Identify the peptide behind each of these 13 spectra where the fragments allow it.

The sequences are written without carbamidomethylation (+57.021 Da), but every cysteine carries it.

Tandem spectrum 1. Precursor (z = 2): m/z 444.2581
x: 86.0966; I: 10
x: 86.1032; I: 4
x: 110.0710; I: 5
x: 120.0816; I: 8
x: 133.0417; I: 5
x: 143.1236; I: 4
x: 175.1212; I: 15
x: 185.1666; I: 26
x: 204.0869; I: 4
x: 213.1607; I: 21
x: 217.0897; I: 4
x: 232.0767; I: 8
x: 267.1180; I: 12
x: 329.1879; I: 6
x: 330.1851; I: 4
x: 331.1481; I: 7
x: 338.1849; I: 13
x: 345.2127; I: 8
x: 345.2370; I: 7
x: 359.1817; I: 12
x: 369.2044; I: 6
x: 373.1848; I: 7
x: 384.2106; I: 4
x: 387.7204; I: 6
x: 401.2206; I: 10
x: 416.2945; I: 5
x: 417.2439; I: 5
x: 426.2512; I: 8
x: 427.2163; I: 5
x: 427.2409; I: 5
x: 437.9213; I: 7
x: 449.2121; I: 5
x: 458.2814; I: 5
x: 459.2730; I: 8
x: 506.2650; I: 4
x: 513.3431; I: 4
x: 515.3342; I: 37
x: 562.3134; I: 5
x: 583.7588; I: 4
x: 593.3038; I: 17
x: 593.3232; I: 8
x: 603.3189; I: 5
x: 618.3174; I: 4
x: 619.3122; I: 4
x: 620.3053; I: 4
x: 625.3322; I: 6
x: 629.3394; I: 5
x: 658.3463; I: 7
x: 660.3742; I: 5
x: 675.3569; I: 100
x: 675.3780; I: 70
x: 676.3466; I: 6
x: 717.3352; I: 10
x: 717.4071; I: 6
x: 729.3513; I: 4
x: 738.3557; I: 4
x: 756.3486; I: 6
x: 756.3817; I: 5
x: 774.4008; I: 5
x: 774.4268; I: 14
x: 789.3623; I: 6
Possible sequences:
1) LVCAVAVR | 40%
Peak identities: Imm-L/I at 86.0966; Imm-C(cam) at 133.0417; y1 at 175.1212; a2 at 185.1666; b2 at 213.1607; internal CA at 232.0767; y6++ at 338.1849; b3 at 373.1848; y7++ at 387.7204; y5 at 515.3342; y6-NH3 at 658.3463; y6 at 675.3569; y7 at 774.4268

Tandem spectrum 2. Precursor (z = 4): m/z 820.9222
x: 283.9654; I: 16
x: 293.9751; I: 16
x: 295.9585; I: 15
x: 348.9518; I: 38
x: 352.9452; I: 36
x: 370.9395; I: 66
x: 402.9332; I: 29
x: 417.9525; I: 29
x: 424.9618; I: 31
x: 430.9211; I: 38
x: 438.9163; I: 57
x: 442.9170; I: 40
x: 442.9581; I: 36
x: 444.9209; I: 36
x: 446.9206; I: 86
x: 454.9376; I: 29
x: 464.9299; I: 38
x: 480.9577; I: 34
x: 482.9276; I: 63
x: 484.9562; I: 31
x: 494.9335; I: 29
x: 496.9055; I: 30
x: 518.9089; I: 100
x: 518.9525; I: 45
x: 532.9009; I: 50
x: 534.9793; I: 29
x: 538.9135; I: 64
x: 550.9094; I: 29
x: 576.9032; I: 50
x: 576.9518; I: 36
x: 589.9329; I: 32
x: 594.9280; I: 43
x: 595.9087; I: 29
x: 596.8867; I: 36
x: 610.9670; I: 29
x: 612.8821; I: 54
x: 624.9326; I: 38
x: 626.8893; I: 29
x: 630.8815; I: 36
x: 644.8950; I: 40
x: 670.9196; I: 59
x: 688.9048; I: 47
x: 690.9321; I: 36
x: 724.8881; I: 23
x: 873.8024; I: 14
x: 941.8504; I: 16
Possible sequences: no confident match

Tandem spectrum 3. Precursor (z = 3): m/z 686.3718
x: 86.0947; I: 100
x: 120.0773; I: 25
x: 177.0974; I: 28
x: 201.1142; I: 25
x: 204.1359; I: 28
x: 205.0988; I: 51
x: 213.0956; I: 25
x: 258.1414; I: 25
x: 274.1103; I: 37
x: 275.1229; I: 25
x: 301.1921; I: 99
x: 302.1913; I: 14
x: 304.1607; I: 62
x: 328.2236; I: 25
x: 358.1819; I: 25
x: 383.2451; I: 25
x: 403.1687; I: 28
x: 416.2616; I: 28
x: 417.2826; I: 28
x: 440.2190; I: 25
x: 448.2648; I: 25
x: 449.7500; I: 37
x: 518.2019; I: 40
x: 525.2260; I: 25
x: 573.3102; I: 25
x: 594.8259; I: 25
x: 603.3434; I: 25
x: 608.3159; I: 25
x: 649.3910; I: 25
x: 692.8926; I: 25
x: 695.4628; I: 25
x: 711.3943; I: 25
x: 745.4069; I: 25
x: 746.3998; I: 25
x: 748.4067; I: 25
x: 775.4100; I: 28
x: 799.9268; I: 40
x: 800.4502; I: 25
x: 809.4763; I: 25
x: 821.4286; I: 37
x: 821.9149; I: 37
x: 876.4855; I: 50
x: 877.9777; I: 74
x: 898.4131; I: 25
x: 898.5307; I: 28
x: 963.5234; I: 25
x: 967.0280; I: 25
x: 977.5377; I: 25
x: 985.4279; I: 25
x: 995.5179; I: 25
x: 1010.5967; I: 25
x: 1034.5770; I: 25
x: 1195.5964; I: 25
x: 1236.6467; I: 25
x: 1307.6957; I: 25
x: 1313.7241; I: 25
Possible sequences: none found

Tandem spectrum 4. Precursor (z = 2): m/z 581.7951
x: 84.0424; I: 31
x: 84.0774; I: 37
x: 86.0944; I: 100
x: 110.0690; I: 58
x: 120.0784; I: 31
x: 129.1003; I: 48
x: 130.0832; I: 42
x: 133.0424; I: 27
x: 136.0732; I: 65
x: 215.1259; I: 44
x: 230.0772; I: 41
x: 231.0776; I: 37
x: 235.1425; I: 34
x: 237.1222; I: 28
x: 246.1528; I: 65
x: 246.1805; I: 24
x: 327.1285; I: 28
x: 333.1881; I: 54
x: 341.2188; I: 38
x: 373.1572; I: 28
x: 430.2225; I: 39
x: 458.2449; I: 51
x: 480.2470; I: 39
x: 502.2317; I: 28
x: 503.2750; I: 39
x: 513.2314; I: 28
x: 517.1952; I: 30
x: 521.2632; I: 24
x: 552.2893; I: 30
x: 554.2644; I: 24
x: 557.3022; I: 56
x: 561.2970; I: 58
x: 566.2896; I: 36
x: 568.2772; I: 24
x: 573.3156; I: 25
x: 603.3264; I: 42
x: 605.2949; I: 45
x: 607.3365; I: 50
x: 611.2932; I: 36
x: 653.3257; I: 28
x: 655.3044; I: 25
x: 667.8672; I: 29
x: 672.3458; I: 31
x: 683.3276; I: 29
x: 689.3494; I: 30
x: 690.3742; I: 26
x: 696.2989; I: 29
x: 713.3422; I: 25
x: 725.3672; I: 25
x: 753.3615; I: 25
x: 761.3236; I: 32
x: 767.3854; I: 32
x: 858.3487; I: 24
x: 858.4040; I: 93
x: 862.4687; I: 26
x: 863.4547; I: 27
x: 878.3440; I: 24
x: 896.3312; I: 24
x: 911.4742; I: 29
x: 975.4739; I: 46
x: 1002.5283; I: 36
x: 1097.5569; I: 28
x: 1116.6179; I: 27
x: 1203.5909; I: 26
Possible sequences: no confident match

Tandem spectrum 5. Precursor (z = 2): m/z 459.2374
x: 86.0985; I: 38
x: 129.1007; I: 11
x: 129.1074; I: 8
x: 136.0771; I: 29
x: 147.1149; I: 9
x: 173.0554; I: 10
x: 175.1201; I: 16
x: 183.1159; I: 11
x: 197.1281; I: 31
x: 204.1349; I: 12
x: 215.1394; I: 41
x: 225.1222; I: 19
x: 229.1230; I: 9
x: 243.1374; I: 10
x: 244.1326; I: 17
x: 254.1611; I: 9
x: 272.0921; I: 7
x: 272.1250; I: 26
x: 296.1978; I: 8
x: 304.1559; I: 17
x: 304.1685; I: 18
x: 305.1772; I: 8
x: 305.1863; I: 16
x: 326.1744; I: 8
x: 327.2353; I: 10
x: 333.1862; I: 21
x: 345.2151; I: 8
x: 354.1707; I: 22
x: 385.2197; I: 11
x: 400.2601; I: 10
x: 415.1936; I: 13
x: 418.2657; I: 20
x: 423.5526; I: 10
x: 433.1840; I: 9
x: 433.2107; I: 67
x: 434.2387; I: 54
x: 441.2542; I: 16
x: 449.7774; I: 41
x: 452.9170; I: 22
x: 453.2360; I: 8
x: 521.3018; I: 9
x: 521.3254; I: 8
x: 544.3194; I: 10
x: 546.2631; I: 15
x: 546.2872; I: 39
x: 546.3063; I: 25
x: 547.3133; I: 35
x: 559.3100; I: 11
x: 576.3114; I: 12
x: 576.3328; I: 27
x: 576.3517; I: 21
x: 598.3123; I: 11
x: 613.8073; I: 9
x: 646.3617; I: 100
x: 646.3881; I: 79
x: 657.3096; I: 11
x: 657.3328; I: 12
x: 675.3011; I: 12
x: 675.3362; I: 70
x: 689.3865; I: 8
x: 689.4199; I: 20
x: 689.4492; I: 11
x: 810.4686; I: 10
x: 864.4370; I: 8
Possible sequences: no peptide assigned

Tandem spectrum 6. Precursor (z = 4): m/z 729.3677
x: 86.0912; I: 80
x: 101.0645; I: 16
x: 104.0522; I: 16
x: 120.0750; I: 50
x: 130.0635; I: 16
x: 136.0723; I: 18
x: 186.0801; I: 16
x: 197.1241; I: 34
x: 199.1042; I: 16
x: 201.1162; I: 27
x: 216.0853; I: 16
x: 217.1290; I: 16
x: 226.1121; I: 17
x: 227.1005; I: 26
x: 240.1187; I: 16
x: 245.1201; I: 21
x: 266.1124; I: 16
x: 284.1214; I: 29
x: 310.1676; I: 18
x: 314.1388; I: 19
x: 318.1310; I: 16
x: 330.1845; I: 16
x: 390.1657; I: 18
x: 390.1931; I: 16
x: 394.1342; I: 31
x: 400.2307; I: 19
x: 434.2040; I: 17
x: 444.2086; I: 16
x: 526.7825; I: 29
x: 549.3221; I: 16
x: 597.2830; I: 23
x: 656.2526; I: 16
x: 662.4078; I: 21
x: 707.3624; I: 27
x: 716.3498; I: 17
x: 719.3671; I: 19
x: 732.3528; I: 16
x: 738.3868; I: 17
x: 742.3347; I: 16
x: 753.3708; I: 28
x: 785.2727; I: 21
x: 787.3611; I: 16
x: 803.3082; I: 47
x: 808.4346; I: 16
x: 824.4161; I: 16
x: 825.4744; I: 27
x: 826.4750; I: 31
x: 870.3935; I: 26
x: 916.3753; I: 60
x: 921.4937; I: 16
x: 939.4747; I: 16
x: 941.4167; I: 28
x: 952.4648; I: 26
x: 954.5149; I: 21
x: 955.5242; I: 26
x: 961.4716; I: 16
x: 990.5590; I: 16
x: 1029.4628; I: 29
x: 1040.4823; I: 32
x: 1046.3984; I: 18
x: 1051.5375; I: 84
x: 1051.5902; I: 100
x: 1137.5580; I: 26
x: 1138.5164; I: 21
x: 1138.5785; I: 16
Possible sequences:
1) LSFPADGAEHGLLLTAALPTDAGVYVCR | 60%
Peak identities: b3-H2O at 330.1845; y4 at 597.2830; y20+++ at 719.3671; y6 at 753.3708; y7 at 824.4161; b9-H2O at 870.3935; y9 at 1040.4823; y10 at 1137.5580

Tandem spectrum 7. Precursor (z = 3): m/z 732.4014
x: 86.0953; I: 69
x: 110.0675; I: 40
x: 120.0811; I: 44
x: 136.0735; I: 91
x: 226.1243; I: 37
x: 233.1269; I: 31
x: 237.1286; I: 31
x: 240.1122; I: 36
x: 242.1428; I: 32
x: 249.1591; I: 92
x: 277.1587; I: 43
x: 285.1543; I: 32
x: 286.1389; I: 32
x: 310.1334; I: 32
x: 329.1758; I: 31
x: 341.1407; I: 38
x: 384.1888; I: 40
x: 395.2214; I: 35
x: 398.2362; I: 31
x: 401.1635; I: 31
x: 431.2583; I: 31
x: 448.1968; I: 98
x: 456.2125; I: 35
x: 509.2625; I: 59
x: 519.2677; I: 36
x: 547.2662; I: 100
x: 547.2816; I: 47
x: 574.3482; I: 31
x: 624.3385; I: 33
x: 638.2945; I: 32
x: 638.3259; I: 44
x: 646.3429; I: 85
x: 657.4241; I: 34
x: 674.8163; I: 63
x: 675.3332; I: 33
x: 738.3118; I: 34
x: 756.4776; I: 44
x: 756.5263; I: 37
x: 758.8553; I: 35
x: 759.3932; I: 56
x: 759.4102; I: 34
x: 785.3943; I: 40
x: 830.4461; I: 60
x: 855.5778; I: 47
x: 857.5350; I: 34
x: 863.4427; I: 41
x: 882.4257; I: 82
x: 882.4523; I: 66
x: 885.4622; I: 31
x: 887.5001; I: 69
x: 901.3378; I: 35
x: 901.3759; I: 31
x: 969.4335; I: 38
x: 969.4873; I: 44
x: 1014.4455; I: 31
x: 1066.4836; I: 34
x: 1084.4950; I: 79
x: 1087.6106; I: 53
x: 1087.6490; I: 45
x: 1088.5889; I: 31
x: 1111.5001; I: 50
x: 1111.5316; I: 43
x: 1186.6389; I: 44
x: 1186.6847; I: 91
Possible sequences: no reliable match

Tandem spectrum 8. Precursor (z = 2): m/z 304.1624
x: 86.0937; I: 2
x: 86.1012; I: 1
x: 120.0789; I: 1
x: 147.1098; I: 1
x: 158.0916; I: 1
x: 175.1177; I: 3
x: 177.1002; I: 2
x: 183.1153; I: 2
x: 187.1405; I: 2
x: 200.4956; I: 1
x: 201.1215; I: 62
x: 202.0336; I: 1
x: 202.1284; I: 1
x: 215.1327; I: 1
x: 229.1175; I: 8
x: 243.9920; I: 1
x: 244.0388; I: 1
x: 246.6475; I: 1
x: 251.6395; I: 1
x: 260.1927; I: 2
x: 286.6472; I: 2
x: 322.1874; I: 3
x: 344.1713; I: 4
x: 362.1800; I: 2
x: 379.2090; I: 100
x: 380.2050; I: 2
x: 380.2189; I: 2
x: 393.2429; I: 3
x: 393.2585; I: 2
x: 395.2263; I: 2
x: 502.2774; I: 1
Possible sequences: none found

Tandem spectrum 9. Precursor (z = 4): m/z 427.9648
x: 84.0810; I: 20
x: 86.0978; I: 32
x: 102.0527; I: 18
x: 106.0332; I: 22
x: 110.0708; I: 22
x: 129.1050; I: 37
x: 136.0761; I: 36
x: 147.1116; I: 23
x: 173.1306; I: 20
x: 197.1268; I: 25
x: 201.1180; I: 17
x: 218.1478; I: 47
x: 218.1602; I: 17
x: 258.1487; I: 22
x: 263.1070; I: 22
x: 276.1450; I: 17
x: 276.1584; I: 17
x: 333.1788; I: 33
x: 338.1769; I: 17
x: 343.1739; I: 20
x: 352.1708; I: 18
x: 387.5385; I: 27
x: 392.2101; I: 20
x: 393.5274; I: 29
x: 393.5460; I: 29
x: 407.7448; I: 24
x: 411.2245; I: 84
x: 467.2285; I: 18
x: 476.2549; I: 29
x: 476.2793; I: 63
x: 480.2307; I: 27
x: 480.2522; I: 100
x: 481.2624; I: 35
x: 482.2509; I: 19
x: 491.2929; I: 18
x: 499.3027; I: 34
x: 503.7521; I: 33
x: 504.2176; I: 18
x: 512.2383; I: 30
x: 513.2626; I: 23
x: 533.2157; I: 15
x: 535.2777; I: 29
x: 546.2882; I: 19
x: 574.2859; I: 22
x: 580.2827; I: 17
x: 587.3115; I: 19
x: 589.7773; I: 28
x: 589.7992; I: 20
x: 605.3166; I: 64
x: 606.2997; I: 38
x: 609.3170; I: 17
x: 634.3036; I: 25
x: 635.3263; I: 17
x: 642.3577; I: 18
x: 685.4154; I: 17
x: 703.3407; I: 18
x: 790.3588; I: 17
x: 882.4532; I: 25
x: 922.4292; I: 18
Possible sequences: not identified

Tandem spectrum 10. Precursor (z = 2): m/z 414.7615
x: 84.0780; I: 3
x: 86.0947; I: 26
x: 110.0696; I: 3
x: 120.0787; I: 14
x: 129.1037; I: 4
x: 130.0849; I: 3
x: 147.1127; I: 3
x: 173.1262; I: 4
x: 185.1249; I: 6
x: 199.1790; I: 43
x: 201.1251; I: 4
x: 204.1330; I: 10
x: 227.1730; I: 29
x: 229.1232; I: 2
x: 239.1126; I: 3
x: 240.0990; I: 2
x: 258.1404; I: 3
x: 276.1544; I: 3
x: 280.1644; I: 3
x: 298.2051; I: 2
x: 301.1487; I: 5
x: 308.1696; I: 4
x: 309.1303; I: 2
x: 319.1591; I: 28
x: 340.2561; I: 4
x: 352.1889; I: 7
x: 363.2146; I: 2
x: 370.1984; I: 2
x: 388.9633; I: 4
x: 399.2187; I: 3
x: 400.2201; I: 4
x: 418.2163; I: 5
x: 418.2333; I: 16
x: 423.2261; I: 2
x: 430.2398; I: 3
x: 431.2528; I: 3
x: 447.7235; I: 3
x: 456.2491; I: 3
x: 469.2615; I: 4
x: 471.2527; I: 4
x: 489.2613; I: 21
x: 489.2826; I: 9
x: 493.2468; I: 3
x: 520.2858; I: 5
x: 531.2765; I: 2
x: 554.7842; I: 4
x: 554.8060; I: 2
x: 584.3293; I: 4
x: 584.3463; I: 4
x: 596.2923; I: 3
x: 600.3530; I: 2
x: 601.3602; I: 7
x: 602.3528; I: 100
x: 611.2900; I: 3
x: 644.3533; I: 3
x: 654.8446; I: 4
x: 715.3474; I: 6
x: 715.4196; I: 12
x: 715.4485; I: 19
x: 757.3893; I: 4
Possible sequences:
1) LLLAPSSK | 75%
Peak identities: Imm-L/I at 86.0947; y1-H2O at 129.1037; y1-NH3 at 130.0849; y1 at 147.1127; a2 at 199.1790; b2 at 227.1730; b3 at 340.2561; y4-H2O at 400.2201; y4 at 418.2333; y5-H2O at 471.2527; y5 at 489.2613; y6-H2O at 584.3463; y6 at 602.3528; y7 at 715.4485

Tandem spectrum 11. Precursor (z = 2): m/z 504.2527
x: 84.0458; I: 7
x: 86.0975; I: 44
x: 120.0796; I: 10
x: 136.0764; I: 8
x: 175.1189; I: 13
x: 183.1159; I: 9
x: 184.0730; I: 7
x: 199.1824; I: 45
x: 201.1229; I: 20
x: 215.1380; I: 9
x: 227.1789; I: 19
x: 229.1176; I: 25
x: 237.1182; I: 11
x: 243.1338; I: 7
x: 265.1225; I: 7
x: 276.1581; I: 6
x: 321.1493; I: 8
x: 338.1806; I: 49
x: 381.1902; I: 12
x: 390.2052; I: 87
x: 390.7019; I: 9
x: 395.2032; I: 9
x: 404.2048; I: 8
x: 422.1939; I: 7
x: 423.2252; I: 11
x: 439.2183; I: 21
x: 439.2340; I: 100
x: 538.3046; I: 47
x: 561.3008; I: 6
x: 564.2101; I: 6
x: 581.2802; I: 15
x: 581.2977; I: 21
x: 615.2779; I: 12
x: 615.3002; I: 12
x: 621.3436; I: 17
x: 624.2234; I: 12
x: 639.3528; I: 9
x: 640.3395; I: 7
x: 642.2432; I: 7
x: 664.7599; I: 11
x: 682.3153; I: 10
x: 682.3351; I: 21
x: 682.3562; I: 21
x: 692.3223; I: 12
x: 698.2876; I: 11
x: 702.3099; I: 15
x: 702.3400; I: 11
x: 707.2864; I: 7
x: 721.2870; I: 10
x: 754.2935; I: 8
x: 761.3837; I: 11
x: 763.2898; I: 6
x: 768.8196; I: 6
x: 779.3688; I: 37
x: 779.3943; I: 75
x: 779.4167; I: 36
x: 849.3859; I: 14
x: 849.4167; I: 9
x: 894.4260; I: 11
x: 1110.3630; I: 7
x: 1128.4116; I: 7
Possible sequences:
1) LDPTGTFEK | 85%
Mods: none
Theoretical neutral mass: 1006.4971 Da
Taxon: Homo sapiens
Peak identities: Imm-E-H2O at 84.0458; Imm-L/I at 86.0975; Imm-F at 120.0796; a2 at 201.1229; b2 at 229.1176; y2 at 276.1581; y7-H2O++ at 381.1902; y7++ at 390.2052; y3 at 423.2252; y5 at 581.2977; y6 at 682.3351; y7-H2O at 761.3837; y7 at 779.3943; y8 at 894.4260

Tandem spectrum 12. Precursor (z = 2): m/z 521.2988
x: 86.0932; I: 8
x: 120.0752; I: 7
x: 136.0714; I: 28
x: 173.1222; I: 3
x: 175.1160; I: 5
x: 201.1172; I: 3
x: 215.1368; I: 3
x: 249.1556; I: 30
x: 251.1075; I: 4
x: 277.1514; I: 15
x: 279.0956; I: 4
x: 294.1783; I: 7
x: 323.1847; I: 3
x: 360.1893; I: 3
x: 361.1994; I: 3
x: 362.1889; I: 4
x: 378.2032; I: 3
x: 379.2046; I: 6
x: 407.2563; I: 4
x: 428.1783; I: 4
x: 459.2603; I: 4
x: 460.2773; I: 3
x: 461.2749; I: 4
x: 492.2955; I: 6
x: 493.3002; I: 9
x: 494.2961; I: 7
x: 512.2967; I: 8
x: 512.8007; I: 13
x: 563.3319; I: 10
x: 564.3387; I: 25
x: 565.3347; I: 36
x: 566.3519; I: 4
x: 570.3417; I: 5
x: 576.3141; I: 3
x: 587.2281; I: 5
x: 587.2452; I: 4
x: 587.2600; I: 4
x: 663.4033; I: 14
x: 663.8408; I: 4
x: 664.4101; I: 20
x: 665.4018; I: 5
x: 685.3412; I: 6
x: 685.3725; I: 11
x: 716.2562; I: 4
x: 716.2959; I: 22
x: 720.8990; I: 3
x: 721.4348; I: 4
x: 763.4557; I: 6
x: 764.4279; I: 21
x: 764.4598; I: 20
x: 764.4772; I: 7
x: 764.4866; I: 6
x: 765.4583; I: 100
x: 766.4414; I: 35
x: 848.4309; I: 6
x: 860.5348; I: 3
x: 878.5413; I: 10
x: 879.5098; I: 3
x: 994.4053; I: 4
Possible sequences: unassigned

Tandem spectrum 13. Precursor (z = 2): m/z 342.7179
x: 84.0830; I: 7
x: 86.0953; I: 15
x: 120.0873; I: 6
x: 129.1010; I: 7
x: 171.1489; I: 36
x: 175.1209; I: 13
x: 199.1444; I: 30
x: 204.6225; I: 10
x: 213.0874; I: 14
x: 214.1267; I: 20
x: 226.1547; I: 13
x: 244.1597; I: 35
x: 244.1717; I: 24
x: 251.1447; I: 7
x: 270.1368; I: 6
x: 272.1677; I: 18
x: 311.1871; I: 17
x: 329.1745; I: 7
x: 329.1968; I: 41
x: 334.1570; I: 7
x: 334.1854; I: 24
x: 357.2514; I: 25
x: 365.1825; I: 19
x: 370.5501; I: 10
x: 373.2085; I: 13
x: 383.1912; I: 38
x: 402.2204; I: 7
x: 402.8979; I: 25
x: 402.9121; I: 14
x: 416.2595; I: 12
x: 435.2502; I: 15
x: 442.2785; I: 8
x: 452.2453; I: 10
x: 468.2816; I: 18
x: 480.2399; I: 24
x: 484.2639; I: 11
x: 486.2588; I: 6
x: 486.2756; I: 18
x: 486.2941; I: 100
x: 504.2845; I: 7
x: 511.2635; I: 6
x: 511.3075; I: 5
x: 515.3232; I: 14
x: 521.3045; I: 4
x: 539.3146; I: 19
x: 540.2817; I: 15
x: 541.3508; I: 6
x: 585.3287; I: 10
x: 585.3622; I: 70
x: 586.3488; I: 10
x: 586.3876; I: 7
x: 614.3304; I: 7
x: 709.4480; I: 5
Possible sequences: no reliable match

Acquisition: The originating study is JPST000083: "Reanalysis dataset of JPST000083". Material from Homo sapiens was analysed. Proteolysis: trypsin. Instrument used: TripleTOF 5600.